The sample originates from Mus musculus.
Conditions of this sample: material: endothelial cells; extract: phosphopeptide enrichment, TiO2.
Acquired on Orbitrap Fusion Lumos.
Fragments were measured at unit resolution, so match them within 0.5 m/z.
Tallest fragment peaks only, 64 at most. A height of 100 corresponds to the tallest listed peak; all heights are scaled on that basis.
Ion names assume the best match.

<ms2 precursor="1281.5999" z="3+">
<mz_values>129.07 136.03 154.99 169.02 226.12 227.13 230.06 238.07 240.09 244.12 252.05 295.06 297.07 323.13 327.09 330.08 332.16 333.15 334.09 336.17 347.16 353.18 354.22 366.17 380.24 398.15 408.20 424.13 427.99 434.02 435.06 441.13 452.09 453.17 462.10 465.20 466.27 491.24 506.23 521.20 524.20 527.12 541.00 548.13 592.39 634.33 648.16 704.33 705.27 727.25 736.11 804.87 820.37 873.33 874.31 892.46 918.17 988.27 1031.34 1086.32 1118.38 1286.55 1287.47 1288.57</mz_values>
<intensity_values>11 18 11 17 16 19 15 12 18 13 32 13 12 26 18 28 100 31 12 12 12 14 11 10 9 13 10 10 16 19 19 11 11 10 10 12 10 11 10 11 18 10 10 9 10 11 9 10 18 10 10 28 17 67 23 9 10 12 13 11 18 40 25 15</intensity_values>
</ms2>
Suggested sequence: not identified
Precursor neutral mass: 3841.778 Da